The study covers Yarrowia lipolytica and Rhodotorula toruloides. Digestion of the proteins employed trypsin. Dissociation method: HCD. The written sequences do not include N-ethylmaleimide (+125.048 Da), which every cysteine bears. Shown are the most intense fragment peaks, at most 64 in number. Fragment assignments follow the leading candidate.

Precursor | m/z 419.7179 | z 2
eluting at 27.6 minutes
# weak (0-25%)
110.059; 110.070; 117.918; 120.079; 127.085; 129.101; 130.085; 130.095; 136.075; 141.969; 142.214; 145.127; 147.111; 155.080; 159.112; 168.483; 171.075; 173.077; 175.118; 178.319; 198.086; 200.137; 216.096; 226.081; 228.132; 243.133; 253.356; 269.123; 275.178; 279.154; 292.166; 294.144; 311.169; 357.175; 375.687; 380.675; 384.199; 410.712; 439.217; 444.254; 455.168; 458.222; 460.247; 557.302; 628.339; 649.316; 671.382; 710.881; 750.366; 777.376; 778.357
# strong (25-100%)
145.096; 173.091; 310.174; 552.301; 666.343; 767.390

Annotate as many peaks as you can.
129.101 [y1-H2O], 130.085 [y1-NH3], 136.075 [imm Y], 145.096 [a2], 147.111 [y1], 155.080 [b2-H2O], 173.091 [b2], 198.086 [int TN-H2O], 200.137 [int NL-CO], 216.096 [int TN], 228.132 [int NL], 243.133 [int LE], 269.123 [b3-H2O], 292.166 [y2-H2O], 310.174 [y2], 357.175 [int NLE], 375.687 [y6-NH3++], 384.199 [y6++], 410.712 [precursor-H2O++], 439.217 [y3], 458.222 [int TNLE], 552.301 [y4], 649.316 [y5-NH3], 666.343 [y5], 750.366 [y6-NH3], 767.390 [y6]

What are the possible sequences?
{"ATNLEYK": "very high, 99%"}

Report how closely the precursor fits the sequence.
-2.4 ppm, based on a calculated m/z of 419.7189.

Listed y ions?
y1, y2, y3, y4, y5 and y6.

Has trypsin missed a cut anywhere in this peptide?
No missed cleavages.

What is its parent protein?
40S ribosomal protein S7 (AAT19DRAFT_12481, A0A061AM90, Rhodotorula toruloides), residues 164 to 170 (shared; other genes: 2).